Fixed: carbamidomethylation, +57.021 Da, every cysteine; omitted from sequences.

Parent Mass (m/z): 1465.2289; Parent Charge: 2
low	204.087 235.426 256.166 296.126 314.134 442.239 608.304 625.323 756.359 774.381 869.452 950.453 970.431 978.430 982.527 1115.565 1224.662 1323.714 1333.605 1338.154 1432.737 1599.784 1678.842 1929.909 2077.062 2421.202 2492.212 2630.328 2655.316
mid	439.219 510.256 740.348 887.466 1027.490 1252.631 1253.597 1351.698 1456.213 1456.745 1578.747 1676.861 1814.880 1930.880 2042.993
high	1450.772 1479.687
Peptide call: AALAGGTTMIIDHVVPEPESSLTEAYEK
Est. probability: 99%
Alternative assignments: none
PTMs: none | Intensity explained: 81% | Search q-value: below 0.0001 | From protein: Dihydropyrimidinase-related protein 3 (Dpysl3, Q62188) | Protein positions: 95-122 | Precursor neutral mass: 2928.443 Da
Labelled peaks: 256.166 is b3; 296.126 is int PES-H2O; 314.134 is int PES; 439.219 is y3; 510.256 is y4; 740.348 is y6; 774.381 is b9; 869.452 is b10-H2O; 887.466 is b10; 1027.490 is y9; 1252.631 is b13; 1253.597 is y11; 1323.714 is a14; 1351.698 is b14; 1450.772 is b15; 1456.213 is prec-H2O(2+); 1479.687 is y13; 1578.747 is y14; 1676.861 is b17; 1814.880 is y16; 1929.909 is y17; 2042.993 is y18

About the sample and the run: This one is from Mus musculus. Protease used: trypsin. MS instrument: Q Exactive Plus | fragmentation: HCD.